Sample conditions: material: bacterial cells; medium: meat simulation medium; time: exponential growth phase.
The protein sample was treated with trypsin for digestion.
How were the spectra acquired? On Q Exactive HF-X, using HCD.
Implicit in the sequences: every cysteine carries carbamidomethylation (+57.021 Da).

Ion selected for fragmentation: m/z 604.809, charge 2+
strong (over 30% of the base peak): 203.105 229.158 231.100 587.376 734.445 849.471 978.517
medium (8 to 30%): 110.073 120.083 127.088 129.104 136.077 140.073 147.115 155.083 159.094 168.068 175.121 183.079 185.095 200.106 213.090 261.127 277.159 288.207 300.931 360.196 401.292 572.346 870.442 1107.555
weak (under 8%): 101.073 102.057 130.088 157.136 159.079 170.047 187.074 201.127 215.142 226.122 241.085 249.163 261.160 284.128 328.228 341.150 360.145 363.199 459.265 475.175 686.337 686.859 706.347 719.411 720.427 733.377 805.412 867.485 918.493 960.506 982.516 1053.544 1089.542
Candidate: TEEDFWLLR
Confidence: 99%
PTMs: none
Share of listed intensity explained: 54%
Bond coverage: 8 of 8
Source protein: LysR family transcriptional regulator (RAK27_06700, A0AAW9JRV8)
Species: Carnobacterium maltaromaticum
Precursor neutral mass: 1207.603 Da
Peaks accounted for: 203.105 -> a2 | 978.517 -> y7 | 231.100 -> b2 | 849.471 -> y6 | 734.445 -> y5 | 587.376 -> y4 | 120.083 -> Imm-F | 401.292 -> y3 | 175.121 -> y1 | 288.207 -> y2 | 159.094 -> Imm-W | 1107.555 -> y8 | 213.090 -> b2-H2O | 960.506 -> y7-H2O | 102.057 -> Imm-E | 360.145 -> b3 | 475.175 -> b4 | 1089.542 -> y8-H2O